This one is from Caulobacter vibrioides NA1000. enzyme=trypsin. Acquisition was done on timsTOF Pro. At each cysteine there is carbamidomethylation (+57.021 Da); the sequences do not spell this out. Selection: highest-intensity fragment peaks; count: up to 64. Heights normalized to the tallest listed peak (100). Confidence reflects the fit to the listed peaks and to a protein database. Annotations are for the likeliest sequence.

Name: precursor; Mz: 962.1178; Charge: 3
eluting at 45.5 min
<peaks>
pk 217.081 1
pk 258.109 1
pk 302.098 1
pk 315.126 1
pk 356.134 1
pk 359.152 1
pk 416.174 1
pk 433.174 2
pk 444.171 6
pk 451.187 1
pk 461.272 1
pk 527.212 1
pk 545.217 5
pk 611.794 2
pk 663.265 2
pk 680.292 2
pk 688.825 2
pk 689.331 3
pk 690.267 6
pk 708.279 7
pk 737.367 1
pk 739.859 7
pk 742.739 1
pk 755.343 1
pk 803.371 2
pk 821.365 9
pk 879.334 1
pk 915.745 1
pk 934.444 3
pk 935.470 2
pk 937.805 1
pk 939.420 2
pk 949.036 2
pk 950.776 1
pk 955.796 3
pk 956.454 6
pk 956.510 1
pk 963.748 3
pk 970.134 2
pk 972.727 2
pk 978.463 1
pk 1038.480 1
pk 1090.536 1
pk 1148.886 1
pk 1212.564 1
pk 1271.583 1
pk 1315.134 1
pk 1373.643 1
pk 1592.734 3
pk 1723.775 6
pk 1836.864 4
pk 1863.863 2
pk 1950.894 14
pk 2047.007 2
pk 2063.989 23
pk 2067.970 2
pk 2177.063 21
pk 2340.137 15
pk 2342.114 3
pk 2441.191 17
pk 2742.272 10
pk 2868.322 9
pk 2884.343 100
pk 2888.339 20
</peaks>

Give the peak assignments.
y10^2	611.794
y12^2 +PG	688.825
y14 +DT	1592.734
y15 +M	1723.775
y16 +L	1836.864
y17 +N	1950.894
y18 +L	2063.989
y19 +I	2177.063
y20 +Y	2340.137
y21 +T	2441.191
y24 +DGE	2742.272
b3 +AAD	258.109
b4 +G	315.126
b5 +E	444.171
b6 +T	545.217
b7 +Y	708.279
b8 +I	821.365
b9 +L	934.444
y21-17^2	1212.564
b6-18	527.212
b7-18	690.267
b8-18	803.371
a5	416.174
parent-17^3	956.454
parent	2884.343
internal DT	217.081
internal DGE	302.098
y12^2 isotope	689.331

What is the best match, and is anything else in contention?
AADGETYILNLMDTPGHVDFAYEVSR
Conf.: 0.99
Close rivals: none close

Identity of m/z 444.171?
Identity of m/z 444.171: b5 - the first 5 residues (AADGE), charge 1+.

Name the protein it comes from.
Elongation factor 4 (lepA, B8H2Z7), residues 70 to 95.

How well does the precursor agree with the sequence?
Since the calculated m/z is 962.1201, the error works out to -2.4 ppm.